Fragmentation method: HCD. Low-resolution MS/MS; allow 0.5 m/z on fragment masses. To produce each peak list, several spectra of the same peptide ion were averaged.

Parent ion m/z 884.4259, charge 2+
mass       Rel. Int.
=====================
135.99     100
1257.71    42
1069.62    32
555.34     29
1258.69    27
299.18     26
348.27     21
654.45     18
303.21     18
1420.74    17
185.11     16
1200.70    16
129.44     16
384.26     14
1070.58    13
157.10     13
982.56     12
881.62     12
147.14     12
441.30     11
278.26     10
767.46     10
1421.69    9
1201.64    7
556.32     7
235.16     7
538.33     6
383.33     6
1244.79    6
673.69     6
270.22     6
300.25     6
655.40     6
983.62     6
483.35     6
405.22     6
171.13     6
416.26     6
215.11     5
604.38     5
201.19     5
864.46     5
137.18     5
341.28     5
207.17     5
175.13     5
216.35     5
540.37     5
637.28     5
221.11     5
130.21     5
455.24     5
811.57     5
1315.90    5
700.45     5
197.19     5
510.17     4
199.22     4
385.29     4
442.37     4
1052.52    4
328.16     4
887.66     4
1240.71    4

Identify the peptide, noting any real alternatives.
{"LAYYGMSTNLVNYMK": "99%"}

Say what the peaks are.
135.99 [imm(Y)], 1257.71 [y11], 1069.62 [y9], 555.34 [y4], 1258.69 [y11 isotope], 348.27 [b3], 654.45 [y5], 1420.74 [y12], 185.11 [b2], 1200.70 [y10], 1070.58 [y9 isotope], 157.10 [a2], 982.56 [y8], 881.62 [y7], 147.14 [y1], 441.30 [y3], 278.26 [y2], 767.46 [y6], 1421.69 [y12 isotope], 1201.64 [y10 isotope], 556.32 [y4 isotope], 538.33 [y4-NH3], 655.40 [y5 isotope], 483.35 [a4], 864.46 [y7-NH3], 540.37 [a5], 442.37 [y3 isotope], 1052.52 [y9-NH3], 1240.71 [y11-NH3]

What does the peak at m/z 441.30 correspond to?
That's y3 at m/z 441.30, in other words the last 3 residues (YMK), charge 1+.

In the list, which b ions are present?
b2 and b3.

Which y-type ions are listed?
y1, y2, y3, y4, y5, y6, y7, y8, y9, y10, y11 and y12.